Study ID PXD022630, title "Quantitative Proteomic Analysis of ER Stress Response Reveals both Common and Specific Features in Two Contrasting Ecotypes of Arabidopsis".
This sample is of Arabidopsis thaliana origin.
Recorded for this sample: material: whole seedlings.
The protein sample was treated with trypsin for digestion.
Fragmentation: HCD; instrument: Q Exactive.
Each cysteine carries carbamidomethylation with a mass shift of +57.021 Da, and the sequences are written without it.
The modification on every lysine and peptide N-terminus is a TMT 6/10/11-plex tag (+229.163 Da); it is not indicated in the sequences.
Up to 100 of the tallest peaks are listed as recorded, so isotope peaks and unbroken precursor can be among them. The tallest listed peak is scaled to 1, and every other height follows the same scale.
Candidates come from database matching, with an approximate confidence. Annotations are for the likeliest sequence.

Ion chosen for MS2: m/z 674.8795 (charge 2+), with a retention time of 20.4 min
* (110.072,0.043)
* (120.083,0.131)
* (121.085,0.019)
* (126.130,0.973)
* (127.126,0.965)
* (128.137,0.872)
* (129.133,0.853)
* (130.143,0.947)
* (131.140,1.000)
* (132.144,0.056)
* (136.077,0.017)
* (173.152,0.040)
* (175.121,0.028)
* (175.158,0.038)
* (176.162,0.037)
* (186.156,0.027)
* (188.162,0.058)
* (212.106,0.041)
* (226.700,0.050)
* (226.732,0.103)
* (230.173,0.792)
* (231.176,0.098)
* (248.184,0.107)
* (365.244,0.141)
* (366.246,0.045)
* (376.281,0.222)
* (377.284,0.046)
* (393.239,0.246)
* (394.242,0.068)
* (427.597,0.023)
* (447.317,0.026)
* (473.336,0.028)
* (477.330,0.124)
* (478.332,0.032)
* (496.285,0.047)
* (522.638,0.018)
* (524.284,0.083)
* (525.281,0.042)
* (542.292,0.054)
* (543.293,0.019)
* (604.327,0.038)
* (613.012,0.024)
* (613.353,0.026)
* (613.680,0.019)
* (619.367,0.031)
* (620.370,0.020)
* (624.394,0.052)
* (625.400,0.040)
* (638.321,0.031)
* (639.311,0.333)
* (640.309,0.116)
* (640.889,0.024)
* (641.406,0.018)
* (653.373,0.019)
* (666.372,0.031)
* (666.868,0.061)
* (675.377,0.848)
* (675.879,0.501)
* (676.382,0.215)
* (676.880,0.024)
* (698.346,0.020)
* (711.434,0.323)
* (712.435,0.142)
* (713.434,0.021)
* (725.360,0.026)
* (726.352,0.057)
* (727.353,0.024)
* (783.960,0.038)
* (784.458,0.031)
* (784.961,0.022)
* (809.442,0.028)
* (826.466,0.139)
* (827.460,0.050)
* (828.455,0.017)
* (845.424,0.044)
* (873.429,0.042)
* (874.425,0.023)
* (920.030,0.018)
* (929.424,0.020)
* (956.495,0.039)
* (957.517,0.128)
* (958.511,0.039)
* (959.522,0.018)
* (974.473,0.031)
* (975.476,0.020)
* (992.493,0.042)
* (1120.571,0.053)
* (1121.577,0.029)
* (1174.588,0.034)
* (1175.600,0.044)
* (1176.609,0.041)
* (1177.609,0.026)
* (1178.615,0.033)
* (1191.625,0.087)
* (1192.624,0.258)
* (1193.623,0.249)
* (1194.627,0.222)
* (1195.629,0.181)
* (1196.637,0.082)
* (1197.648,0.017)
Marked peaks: [(120.083, "immonium F"), (121.085, "immonium F isotope"), (126.130, "reporter ion"), (127.126, "reporter ion"), (128.137, "reporter ion"), (129.133, "reporter ion"), (130.143, "reporter ion"), (131.140, "reporter ion"), (132.144, "reporter ion isotope"), (136.077, "immonium Y"), (230.173, "cleaved tag"), (231.176, "cleaved tag isotope"), (365.244, "a1"), (366.246, "a1 isotope"), (376.281, "y1"), (377.284, "y1 isotope"), (393.239, "b1"), (394.242, "b1 isotope"), (477.330, "y2"), (478.332, "y2 isotope"), (496.285, "a2"), (524.284, "b2"), (525.281, "b2 isotope"), (624.394, "y3"), (625.400, "y3 isotope"), (638.321, "b3"), (666.372, "p-NH3++"), (711.434, "y4"), (712.435, "y4 isotope"), (713.434, "y4 2nd isotope"), (725.360, "b4")]
Best match: YMNSFTK
Chance of being right: 0.99
PTMs: only the fixed ones | Calculated monoisotopic mass: 1347.7263 Da | Mass error: +13.5 ppm | Bond coverage: 6 of 6 | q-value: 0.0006